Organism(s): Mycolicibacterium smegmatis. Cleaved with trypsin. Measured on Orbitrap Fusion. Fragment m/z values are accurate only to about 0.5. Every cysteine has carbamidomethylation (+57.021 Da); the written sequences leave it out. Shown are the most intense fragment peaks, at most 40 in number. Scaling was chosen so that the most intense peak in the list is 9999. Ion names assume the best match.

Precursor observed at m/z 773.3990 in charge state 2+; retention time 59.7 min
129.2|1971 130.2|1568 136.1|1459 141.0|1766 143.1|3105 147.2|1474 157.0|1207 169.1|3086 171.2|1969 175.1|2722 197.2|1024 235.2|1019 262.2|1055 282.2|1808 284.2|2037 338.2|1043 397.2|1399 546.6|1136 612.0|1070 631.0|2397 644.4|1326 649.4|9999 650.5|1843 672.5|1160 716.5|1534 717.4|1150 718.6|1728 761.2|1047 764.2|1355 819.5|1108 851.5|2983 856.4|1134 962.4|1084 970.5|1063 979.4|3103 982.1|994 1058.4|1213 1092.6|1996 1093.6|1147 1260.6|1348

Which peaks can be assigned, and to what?
136.1 Imm-Y; 143.1 a2; 157.0 y1-H2O; 171.2 b2; 175.1 y1; 338.2 y2; 631.0 y11++; 649.4 y5; 650.5 y5 iso1; 851.5 y7; 979.4 y8; 1092.6 y9; 1093.6 y9 iso1; 1260.6 y11

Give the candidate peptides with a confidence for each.
GIDPALQSDPTIYR
Certainty: confident, 99%
Could also be: none

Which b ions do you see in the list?
b2.

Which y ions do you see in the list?
y1, y2, y5, y7, y8, y9 and y11.